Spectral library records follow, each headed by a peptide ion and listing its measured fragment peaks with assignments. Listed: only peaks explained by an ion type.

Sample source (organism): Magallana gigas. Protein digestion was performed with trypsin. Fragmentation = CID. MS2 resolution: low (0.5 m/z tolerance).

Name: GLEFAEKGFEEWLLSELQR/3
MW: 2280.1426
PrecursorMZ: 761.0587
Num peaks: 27
303.29 20 y2
416.35 18 y3
417.41 2 y3 M+1
528.44 6 y4-NH3
545.40 29 y4
546.44 3 y4 M+1
614.36 7 y5-H2O
632.38 56 y5
633.47 12 y5 M+1
647.29 4 b6
712.62 24 b12^2
725.36 3 y11^2
727.50 7 y6-H2O
728.58 10 y6-NH3
745.43 49 y6
746.59 19 y6 M+1
769.12 7 b13^2
775.38 3 b7
825.65 100 b14^2
841.64 2 y7-NH3
858.56 8 y7
869.29 49 b15^2
924.93 10 b16-H2O^2 or b16-NH3^2
933.71 31 b16^2
990.27 89 b17^2
1045.43 10 b18-H2O^2 or b18-NH3^2
1053.87 46 b18^2
Chance of being right: 0.99

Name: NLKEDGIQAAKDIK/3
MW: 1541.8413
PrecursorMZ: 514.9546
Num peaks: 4
260.23 14 y2
503.51 2 y4
642.61 100 b12^2
658.59 6 y12^2
Chance of being right: 0.99